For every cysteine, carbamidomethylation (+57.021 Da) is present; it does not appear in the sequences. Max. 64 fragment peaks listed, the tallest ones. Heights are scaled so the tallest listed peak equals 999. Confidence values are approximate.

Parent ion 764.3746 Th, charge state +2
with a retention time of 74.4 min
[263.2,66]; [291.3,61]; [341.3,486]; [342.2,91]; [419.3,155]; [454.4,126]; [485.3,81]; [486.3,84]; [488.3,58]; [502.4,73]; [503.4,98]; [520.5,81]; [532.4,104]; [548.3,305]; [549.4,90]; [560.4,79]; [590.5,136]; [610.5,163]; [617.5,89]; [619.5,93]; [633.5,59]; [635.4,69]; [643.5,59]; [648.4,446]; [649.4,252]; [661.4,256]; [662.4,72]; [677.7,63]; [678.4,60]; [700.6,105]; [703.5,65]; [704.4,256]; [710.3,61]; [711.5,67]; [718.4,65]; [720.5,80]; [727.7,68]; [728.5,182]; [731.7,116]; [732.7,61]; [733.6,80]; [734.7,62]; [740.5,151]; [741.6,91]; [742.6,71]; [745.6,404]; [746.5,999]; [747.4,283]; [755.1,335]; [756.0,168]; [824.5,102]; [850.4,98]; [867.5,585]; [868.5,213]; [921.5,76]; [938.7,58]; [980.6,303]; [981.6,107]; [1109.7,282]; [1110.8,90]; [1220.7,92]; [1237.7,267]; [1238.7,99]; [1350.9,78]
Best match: not identified
Precursor neutral mass: 1526.735 Da

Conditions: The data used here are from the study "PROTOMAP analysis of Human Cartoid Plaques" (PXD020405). Source organism: Homo sapiens. Sample details: material: carotid atherosclerotic plaque tissue; clinical group: carotid atherosclerosis; method: SDS-PAGE in-gel tryptic digest, label-free LC-MS/MS; fraction: gel band 5. Digestion of the proteins employed trypsin. Fragmentation technique: CID. The fragment scans are low resolution (about ±0.5 m/z).